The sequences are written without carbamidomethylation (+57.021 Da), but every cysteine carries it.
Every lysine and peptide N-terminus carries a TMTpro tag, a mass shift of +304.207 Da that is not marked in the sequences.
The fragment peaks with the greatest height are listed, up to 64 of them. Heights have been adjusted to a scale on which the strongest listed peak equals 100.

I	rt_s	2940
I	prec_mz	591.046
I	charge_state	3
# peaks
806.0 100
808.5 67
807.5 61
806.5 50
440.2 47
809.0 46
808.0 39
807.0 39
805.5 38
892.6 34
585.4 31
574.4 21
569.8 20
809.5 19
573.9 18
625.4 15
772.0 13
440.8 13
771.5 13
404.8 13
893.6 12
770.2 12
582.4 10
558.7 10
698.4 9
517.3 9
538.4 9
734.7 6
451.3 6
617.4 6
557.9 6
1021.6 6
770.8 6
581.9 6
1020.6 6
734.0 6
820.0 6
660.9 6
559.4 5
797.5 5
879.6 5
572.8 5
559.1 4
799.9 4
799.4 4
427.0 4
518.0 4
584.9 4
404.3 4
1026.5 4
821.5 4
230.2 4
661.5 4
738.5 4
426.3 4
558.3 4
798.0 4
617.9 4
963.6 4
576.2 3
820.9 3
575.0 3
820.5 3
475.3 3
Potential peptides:
1. AKAPGLSSK (secure)
PTMs: only the fixed ones
Calculated monoisotopic mass: 1770.1185 Da
Explained intensity: 30%
Bonds covered: 7 of 8
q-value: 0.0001
Protein's organism: Homo sapiens
Neutral mass: 1770.116 Da
Assignments: 451.3 (y1+ +K) | 538.4 (y2+ +S) | 625.4 (y3+ +S) | 738.5 (y4+ +L) | 892.6 (y6+ +PG) | 963.6 (y7+ +A) | 698.4 (y8++ +K) | 808.5 (b2+ +AK) | 404.8 (b2++) | 879.6 (b3+ +A) | 440.2 (b3++) | 517.3 (b5++ +PG) | 574.4 (b6++ +L) | 585.4 (precursor-H2O+++) | 893.6 (y6+ 13C)

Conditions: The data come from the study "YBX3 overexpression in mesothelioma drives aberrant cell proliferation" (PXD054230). Species: Homo sapiens. Protease used: trypsin. The fragmentation method was CID, and the measurements were made on Orbitrap Fusion Lumos. The fragment scans are low resolution (about ±0.5 m/z).